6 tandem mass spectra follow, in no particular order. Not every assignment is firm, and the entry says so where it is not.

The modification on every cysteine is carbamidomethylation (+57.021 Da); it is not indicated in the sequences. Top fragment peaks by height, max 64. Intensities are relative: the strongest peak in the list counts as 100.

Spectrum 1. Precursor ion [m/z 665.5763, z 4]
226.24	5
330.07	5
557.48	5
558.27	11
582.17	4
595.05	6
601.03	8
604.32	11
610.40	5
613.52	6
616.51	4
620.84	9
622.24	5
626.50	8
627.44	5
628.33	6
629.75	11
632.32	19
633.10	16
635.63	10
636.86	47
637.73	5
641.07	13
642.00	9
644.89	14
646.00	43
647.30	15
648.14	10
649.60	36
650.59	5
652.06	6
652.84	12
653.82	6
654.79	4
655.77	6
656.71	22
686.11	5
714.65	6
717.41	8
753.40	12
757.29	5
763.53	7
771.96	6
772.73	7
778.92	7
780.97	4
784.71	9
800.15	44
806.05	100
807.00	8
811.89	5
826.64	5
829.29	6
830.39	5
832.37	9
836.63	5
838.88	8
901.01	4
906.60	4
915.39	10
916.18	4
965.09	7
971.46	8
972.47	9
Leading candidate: DKGTVQTEEKPREDSQLASM(+15.99)QHK via the M+1 peak (firm, 98%)
Modifications: oxidation on M20
Share of listed intensity explained: 22%
Organism: Mus musculus
Labelled peaks:
806.05  y21+++
753.40  y19+++
915.39  b16++
717.41  y6+
601.03  y15+++
965.09  y16++
771.96  y13++
628.33  y5-H2O+
226.24  b2-H2O+

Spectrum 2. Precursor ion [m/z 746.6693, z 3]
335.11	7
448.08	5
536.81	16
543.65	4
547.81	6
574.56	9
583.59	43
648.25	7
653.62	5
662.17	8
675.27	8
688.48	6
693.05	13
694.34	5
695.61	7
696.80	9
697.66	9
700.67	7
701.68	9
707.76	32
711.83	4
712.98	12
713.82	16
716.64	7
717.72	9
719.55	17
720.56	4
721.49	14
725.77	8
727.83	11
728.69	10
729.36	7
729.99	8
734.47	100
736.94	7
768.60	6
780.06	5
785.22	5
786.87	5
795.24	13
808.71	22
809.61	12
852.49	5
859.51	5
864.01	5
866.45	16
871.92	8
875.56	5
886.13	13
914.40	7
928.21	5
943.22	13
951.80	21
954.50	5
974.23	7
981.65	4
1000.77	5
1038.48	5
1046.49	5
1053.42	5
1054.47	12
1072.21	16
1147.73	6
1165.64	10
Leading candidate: AASADST(+79.97)TEGTPTDGFTVLSTK via the M+1 peak (speculative, 35%) / AASADSTT(+79.97)EGTPTDGFTVLSTK via the M+1 peak (speculative, 20%) / AASADS(+79.97)TTEGTPTDGFTVLSTK via the M+1 peak (speculative, 15%) / AAS(+79.97)ADSTTEGTPTDGFTVLSTK via the M+1 peak (speculative, 15%)
Organism: Mus musculus
Labelled peaks for the first candidate:
583.59  y11++
951.80  b19++
713.82  precursor-H3PO4+++
1072.21  b11+
536.81  b11++
721.49  b15++
795.24  y7+ or b16++
693.05  b14++
886.13  a9+ or b18-H2O++
1165.64  y11+
717.72  y14-H2O++
662.17  y13++
974.23  b11-H3PO4+
648.25  y6+
335.11  y3+
785.22  b8+
448.08  y4+
852.49  y8+

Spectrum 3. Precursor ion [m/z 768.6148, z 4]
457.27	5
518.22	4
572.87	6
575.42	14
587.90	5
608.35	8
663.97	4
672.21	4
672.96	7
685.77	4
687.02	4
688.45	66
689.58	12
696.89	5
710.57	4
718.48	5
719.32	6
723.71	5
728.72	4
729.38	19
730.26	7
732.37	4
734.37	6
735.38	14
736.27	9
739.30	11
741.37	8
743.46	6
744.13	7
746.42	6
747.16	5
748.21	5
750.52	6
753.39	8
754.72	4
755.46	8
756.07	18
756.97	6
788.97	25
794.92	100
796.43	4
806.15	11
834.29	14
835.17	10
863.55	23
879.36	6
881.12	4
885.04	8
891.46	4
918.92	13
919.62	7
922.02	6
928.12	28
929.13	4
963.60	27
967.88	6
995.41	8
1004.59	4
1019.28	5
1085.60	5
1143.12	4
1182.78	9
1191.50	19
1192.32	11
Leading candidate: RVTFALPDDEAEDTS(+79.97)PLAVKQESDEVK via the M+2 peak (good, 90%) / RVTFALPDDEAEDTSPLAVKQES(+79.97)DEVK via the M+2 peak (speculative, 5%)
Modifications: phosphorylation on S15
Share of listed intensity explained: 54%
Organism: Mus musculus
Labelled peaks for the first candidate:
794.92  y21+++
688.45  b6+
928.12  y16++
963.60  y17++
788.97  b21+++ or y21-H2O+++
863.55  y15++
1191.50  y21++
834.29  y7+
575.42  b5+
918.92  y16-H2O++
689.58  b6+ 13C
806.15  y14++
1182.78  b21++ or y21-H2O++
755.46  y13++
1085.60  y19++

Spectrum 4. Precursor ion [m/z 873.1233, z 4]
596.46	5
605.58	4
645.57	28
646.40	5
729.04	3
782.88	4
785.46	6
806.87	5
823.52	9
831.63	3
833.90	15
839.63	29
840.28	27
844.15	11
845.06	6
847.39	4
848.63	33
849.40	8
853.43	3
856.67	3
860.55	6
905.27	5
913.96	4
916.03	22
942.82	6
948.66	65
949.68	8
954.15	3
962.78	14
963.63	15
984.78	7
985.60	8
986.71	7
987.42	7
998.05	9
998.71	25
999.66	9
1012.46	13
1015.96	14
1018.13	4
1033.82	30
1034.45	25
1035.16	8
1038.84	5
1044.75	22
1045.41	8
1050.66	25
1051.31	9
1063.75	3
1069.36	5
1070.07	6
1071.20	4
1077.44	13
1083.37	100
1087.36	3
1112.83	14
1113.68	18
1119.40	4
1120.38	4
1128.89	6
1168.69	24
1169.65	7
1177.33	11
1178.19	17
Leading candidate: LQDSSDPDTGSEEEVSSRLS(+79.97)PPHS(+79.97)PRDFTR via the M+1 peak (speculative, 25%) / LQDSSDPDTGSEEEVSS(+79.97)RLSPPHS(+79.97)PRDFTR via the M+1 peak (speculative, 5%)
Labelled peaks for the first candidate:
1083.37  y28+++
948.66  y24+++
848.63  precursor-H3PO4++++
645.57  y10++
840.28  b8-H2O+
1015.96  y26+++ or y17-H3PO4++
1077.44  y8-H2O+ or y28-H2O+++
860.55  y7-H3PO4+

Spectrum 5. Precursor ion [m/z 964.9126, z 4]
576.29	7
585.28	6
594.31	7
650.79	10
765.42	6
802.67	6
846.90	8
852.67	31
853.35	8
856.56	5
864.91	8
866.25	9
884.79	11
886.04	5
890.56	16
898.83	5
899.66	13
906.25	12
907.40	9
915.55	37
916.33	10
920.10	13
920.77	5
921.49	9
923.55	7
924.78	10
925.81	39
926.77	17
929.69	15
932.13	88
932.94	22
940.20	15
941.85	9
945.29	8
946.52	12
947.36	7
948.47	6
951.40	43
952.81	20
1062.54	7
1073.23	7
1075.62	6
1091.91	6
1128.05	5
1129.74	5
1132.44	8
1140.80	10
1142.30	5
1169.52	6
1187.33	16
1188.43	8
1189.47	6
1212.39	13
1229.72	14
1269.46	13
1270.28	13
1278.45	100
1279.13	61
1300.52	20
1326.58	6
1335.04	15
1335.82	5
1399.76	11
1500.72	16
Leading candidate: QADVADQQTTELPAENGETENQS(+79.97)PASEEEKEAKSD via the M+1 peak (fair, 70%) / QADVADQQTTELPAENGETENQSPASEEEKEAKS(+79.97)D via the M+1 peak (speculative, 10%) / QADVADQQTTELPAENGETENQSPAS(+79.97)EEEKEAKSD via the M+1 peak (speculative, 5%)
Organism: Mus musculus
Labelled peaks for the first candidate:
1278.45  y23++
852.67  y23+++
1300.52  b12+
1187.33  b11+
1500.72  y27++
890.56  y24+++
929.69  y16++
1335.04  y24++
1229.72  y23-H3PO4++ or y22++
1269.46  b23++ or y23-H2O++
1399.76  y25++
864.91  y15++
1188.43  b11+ 13C
576.29  y10++
1073.23  y19++
1169.52  b11-H2O+

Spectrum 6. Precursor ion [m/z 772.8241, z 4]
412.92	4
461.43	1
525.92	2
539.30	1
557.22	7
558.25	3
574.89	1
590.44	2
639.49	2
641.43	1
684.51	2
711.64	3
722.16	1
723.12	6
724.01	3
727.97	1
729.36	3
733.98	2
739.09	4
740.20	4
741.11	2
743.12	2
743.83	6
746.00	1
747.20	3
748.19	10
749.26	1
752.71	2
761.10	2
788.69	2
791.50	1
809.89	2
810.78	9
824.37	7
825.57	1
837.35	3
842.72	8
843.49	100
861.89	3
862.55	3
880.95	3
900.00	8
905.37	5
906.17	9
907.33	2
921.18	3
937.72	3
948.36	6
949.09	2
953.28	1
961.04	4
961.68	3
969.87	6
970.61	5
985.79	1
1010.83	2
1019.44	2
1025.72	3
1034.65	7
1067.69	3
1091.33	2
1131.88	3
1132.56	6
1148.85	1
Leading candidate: TAHNS(+79.97)EADLEESFNEHELEPSS(+79.97)PKTK via the M+2 peak (tentative, 45%) / T(+79.97)AHNSEADLEESFNEHELEPSS(+79.97)PKTK via the M+2 peak (speculative, 20%) / TAHNS(+79.97)EADLEESFNEHELEPS(+79.97)SPKTK via the M+2 peak (speculative, 10%) / TAHNS(+79.97)EADLEESFNEHELEPSSPKT(+79.97)K via the M+2 peak (speculative, 5%)
Labelled peaks for the first candidate:
748.19  precursor-H3PO4++++
810.78  b21-NH3+++ or b21-H2O+++
906.17  b8+
1034.65  y17++
824.37  y7+
969.87  y16++
905.37  y15++
861.89  y14++
1010.83  b17++
907.33  b8+ 13C

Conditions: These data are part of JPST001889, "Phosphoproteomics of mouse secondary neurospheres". The origin of the sample is Mus musculus. Proteins were subjected to digestion with trypsin. Instrument | LTQ Orbitrap. Low-resolution MS/MS; allow 0.5 m/z on fragment masses.